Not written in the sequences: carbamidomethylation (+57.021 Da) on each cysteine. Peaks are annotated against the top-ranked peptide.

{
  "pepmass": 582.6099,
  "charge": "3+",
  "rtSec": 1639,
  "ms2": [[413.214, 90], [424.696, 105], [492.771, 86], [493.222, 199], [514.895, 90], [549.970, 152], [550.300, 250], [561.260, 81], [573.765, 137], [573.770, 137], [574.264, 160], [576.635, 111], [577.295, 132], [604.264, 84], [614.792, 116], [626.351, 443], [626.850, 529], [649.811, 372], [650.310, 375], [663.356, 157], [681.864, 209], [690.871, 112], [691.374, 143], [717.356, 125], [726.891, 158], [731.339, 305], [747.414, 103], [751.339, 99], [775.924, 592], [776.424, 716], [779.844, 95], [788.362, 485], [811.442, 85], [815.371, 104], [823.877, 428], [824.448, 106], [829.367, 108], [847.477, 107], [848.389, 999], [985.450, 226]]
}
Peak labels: 424.696 [y7^2], 493.222 [y8^2], 604.264 [y5], 649.811 [y11^2], 650.310 [y11^2 isotope], 731.339 [y12^2], 751.339 [y6], 779.844 [y13-NH3^2], 788.362 [y13^2], 815.371 [y14-NH3^2], 823.877 [y14^2], 848.389 [y7], 985.450 [y8]
Best hit: VANYAEIHPFENADR
Probability: 99%
Elemental formula: C77H112N22O25; Calculated mass: 1744.8169 Da; Bond coverage: 8 of 14; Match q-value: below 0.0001; Order not shown by the fragments: A5-I7, E11-R15

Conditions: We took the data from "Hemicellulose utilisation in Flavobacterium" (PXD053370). Organism(s): Flavobacterium sp. F52. Conditions of this sample: material: whole cells; medium: minimal A medium with glucose. Proteins were digested with trypsin. Analysis was carried out on Orbitrap Fusion.